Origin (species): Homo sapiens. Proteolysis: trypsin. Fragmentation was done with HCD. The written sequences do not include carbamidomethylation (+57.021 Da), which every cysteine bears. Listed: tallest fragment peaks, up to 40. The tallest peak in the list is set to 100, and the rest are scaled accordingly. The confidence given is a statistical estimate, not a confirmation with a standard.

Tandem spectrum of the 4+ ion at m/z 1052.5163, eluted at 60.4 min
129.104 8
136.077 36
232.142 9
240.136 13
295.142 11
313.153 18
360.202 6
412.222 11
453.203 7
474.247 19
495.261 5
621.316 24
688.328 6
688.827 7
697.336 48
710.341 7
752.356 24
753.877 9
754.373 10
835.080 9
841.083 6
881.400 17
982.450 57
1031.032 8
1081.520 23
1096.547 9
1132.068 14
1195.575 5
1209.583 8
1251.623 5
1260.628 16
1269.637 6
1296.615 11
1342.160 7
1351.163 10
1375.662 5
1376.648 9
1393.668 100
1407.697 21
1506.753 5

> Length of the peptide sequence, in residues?
Peptide length = 37 residues.

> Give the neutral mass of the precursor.
Evaluating 4 × (m/z − 1.00728) gives 4206.036 Da.

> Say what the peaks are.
{"y12": 1393.668, "y8": 982.450, "y12^2": 697.336, "imm. Y": 136.077, "y6": 752.356, "y5": 621.316, "y9": 1081.520, "b25^2": 1407.697, "y4": 474.247, "internal-PSQ": 313.153, "y7": 881.400, "b23-H2O^2": 1260.628, "b20^2": 1132.068, "b2-H2O": 240.136, "internal-PSQV": 412.222, "internal-PSQ-H2O": 295.142, "b11": 1296.615, "b24^2": 1351.163, "y13^2 iso1": 754.373, "y2": 232.142, "y13^2": 753.877, "y12-NH3": 1376.648, "b19^2": 1096.547, "y10": 1209.583, "b18^2": 1031.032, "b6": 710.341, "y12-NH3^2": 688.827, "b24-H2O^2": 1342.160, "internal-PPEE": 453.203, "b23^2": 1269.637, "y3": 360.202, "y12-H2O^2": 688.328, "y13": 1506.753, "y12-H2O": 1375.662, "b10": 1195.575}

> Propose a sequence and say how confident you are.
EKPPEEPTTWTGYFGKVLMASTSYLPSQVTEMFNQGR
ID confidence: 98%

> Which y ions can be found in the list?
y2, y3, y4, y5, y6, y7, y8, y9, y10, y12 and y13.

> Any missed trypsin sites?
Count: 1. Location: after K16.

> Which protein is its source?
WD repeat domain phosphoinositide-interacting protein 2 (WIPI2, Q9Y4P8), residues 282 to 318.

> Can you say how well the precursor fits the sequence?
Compared with the calculated m/z (1052.5092), the error amounts to +6.7 ppm.